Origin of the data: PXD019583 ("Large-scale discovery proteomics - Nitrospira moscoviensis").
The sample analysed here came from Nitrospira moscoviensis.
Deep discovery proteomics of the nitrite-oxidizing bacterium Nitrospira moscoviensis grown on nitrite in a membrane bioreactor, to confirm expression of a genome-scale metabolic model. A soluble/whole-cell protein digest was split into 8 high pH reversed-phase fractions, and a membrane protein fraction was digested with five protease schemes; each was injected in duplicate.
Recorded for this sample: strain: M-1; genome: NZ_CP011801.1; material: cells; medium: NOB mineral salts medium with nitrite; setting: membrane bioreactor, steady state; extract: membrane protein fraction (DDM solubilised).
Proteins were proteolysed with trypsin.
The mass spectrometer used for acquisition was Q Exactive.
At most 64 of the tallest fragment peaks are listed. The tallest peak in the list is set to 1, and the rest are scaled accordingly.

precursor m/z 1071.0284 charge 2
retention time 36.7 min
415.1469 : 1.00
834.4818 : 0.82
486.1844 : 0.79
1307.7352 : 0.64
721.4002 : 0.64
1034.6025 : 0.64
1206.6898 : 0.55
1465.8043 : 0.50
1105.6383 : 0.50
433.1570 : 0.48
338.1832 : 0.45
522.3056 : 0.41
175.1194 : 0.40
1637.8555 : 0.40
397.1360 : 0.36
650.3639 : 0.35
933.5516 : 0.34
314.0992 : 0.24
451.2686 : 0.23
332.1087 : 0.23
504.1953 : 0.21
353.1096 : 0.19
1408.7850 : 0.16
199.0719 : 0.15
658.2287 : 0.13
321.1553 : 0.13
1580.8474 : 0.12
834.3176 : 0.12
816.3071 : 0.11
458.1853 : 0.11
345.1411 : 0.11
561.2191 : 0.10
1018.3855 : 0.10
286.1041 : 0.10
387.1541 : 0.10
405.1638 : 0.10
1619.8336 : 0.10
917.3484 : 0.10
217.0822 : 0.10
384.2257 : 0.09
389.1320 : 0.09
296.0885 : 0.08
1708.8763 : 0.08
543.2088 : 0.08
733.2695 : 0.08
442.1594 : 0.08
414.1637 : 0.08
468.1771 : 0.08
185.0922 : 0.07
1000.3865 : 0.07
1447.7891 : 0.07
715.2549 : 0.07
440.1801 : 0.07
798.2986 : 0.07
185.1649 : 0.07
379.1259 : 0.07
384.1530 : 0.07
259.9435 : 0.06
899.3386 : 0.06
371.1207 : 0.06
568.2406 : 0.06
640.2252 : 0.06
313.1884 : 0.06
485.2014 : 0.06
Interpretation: [+27.9949]-TSDTAGDGTTTATVLAQAIYR (prob. 80%); TS[+27.9949]DTAGDGTTTATVLAQAIYR (prob. 5%)
The doubt is over which residue is modified.
Species: Nitrospira moscoviensis | Observed mass: 2140.042 Da
Labelled peaks (top candidate):
415.1469 : 1.00 <b4-H2O>
834.4818 : 0.82 <y7>
486.1844 : 0.79 <b5-H2O>
1307.7352 : 0.64 <y12>
721.4002 : 0.64 <y6>
1034.6025 : 0.64 <y9>
1206.6898 : 0.55 <y11>
1465.8043 : 0.50 <y14>
1105.6383 : 0.50 <y10>
433.1570 : 0.48 <b4>
338.1832 : 0.45 <y2>
522.3056 : 0.41 <y4>
175.1194 : 0.40 <y1>
1637.8555 : 0.40 <y16>
397.1360 : 0.36 <unknown>
650.3639 : 0.35 <y5>
933.5516 : 0.34 <y8>
314.0992 : 0.24 <b3-H2O>
451.2686 : 0.23 <y3>
332.1087 : 0.23 <b3>
504.1953 : 0.21 <b5>
353.1096 : 0.19 <unknown>
1408.7850 : 0.16 <y13>
199.0719 : 0.15 <b2-H2O>
658.2287 : 0.13 <b7-H2O>
321.1553 : 0.13 <y2-NH3>
1580.8474 : 0.12 <unknown>
834.3176 : 0.12 <b9>
816.3071 : 0.11 <b9-H2O>
458.1853 : 0.11 <unknown>
345.1411 : 0.11 <internal DTAG>
561.2191 : 0.10 <b6>
1018.3855 : 0.10 <unknown>
286.1041 : 0.10 <unknown>
387.1541 : 0.10 <unknown>
405.1638 : 0.10 <a4>
1619.8336 : 0.10 <y16-H2O>
917.3484 : 0.10 <b10-H2O>
217.0822 : 0.10 <b2>
384.2257 : 0.09 <internal LAQA>
389.1320 : 0.09 <unknown>
296.0885 : 0.08 <unknown>
1708.8763 : 0.08 <y17>
543.2088 : 0.08 <b6-H2O>
733.2695 : 0.08 <b8>
442.1594 : 0.08 <unknown>
414.1637 : 0.08 <unknown>
468.1771 : 0.08 <unknown>
185.0922 : 0.07 <unknown>
1000.3865 : 0.07 <unknown>
1447.7891 : 0.07 <y14-H2O>
715.2549 : 0.07 <b8-H2O>
440.1801 : 0.07 <unknown>
798.2986 : 0.07 <unknown>
185.1649 : 0.07 <unknown>
379.1259 : 0.07 <unknown>
384.1530 : 0.07 <unknown>
259.9435 : 0.06 <unknown>
899.3386 : 0.06 <unknown>
371.1207 : 0.06 <unknown>
568.2406 : 0.06 <unknown>
640.2252 : 0.06 <unknown>
313.1884 : 0.06 <internal LAQ>
485.2014 : 0.06 <unknown>